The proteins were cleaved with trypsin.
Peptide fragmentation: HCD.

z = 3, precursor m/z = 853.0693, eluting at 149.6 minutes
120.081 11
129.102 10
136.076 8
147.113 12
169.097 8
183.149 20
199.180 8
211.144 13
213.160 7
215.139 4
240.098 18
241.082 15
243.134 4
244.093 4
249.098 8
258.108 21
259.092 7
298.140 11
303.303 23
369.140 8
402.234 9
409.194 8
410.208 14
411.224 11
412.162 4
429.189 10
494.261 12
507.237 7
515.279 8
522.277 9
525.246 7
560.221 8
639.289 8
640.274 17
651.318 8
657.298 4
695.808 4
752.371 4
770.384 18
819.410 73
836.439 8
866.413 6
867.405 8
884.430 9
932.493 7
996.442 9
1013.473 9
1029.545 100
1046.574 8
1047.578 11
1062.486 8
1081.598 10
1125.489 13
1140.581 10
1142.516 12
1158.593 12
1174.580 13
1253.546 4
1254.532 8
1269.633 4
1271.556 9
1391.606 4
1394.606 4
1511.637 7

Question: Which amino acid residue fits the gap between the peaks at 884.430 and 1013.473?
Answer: Peak-to-peak difference 129.043; matches glutamate (E), residue mass 129.043.

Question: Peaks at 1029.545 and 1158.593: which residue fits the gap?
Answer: The two peaks differ by 129.048; this matches glutamate (E), residue mass 129.043.

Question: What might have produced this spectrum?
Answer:
1) QHYIDLNEEEQEPLPAELC[Methylthio]LK - high, 99%

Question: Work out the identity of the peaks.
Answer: 1029.545 = y9, 819.410 = y7, 258.108 = int(EQ), 183.149 = int(PL-CO), 770.384 = b6, 240.098 = int(EQ-H2O), 640.274 = b5-NH3, 241.082 = int(EE-H2O), 410.208 = y7++, 1125.489 = b9-NH3, 211.144 = int(PL), 147.113 = y1, 1142.516 = b9, 1158.593 = y10, 298.140 = int(PAE), 411.224 = int(LPAE), 429.189 = b3, 129.102 = y1-H2O, 1140.581 = y10-H2O, 522.277 = y4, 884.430 = b7, 996.442 = b8-NH3, 1271.556 = b10, 1013.473 = b8, 136.076 = Imm-Y, 1254.532 = b10-NH3, 560.221 = int(PAELC[Methylthio]), 169.097 = int(PA), 249.098 = b2-NH3, 639.289 = b5-H2O, 651.318 = y5, 515.279 = y9++, 409.194 = y3, 867.405 = b7-NH3, 932.493 = y8, 259.092 = int(EE), 1511.637 = b12-NH3, 507.237 = b8++, 525.246 = b4-NH3, 866.413 = b7-H2O, 243.134 = int(EL), 244.093 = int(NE), 412.162 = b3-NH3, 657.298 = b5, 1253.546 = b10-H2O, 1269.633 = y11-NH3, 215.139 = int(EL-CO), 752.371 = b6-H2O